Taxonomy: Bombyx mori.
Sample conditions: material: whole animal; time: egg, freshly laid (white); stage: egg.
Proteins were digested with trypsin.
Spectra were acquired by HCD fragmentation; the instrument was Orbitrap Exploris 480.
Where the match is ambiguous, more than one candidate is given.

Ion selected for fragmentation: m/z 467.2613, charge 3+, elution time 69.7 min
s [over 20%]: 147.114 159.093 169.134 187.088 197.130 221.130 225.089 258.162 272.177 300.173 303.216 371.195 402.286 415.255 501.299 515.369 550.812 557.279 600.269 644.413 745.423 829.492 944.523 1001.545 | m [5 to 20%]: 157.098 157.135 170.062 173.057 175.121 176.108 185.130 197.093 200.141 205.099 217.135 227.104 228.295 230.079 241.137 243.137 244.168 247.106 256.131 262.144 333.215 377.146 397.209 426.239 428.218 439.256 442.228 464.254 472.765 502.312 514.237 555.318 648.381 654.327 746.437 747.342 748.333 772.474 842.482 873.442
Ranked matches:
* LWVGN[+0.9840]GQEIVRK (highly likely, 90%)
PTMs: deamidation on N5 | Mass error: +0.1 ppm | Explained intensity: 47% | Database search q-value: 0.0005 | Neutral mass: 1398.762 Da | Order not fixed by the main ion series: L1-W2
Ion assignments:
m/z 147.11: y1
m/z 159.09: immonium W
m/z 230.08: int GN[+0.9840]G
m/z 272.18: a2
m/z 300.17: b2
m/z 303.22: y2
m/z 371.20: int QEI
m/z 402.29: y3
m/z 415.26: y7(2+)
m/z 428.22: int GQEI
m/z 464.25: y8-17(2+)
m/z 472.77: y8(2+)
m/z 515.37: y4
m/z 550.81: y10(2+)
m/z 644.41: y5
m/z 772.47: y6
m/z 829.49: y7
m/z 944.52: y8
m/z 1001.55: y9